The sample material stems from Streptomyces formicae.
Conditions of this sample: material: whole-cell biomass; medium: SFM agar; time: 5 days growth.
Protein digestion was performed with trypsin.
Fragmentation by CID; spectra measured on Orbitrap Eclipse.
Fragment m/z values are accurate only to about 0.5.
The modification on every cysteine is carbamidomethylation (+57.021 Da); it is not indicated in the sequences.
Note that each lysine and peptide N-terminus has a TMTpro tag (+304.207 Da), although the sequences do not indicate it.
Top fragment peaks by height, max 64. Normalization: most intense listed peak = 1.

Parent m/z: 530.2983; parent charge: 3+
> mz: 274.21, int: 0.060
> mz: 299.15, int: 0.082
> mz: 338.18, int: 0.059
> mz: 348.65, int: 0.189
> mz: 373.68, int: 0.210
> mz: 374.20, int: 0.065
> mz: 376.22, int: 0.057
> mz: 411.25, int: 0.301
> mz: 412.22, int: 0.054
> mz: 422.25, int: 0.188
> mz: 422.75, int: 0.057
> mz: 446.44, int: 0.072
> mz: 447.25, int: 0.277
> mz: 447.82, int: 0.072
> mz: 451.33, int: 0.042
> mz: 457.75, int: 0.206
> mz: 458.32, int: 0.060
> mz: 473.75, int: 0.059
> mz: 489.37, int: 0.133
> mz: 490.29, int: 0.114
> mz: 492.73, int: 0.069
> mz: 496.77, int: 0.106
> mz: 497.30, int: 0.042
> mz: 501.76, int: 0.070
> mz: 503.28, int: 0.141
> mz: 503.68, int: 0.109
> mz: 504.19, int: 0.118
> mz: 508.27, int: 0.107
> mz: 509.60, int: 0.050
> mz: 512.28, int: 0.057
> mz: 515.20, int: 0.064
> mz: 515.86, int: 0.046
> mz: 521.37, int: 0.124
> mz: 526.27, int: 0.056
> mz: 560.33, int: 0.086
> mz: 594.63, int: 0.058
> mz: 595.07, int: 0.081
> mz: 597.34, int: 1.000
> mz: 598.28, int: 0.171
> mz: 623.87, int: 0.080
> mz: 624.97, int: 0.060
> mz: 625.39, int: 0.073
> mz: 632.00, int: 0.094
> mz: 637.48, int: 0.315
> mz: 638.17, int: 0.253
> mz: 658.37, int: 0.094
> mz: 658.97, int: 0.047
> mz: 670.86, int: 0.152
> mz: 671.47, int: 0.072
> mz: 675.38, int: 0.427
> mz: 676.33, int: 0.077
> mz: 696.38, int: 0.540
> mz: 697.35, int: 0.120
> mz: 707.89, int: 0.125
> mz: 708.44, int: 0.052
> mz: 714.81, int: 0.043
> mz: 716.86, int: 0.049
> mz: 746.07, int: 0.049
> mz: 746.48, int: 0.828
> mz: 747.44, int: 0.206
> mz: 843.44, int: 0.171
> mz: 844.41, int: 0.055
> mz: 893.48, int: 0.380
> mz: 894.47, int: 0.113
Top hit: ALADAFVADHVR
Certainty: confident
Molecular formula: C65[13C]7H114N18[15N]2O20
Calculated mass: 1587.8694 Da
Precursor error: +2.3 ppm
Intensity explained: 67%
Bonds covered: 11 of 11
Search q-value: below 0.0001
Source protein: Polysaccharide chain length determinant N-terminal domain-containing protein (KY5_0163c, A0A291Q0G5)
Residues: 137-148
Observed mass: 1587.873 Da
Annotated peaks:
274.21: y2+
411.25: y3+
526.27: y4+
597.34: y5+
299.15: y5++
696.38: y6+
348.65: y6++
843.44: y7+
422.25: y7++
457.75: y8++
515.20: y9++
376.22: b1+
489.37: b2+
560.33: b3+
675.38: b4+
746.48: b5+
893.48: b6+
447.25: b6++
496.77: b7++
658.37: b10++
707.89: b11++
508.27: y4-H2O+
412.22: y3+ isotope
598.28: y5+ isotope
676.33: b4+ isotope
697.35: y6+ isotope
747.44: b5+ isotope
844.41: y7+ isotope
894.47: b6+ isotope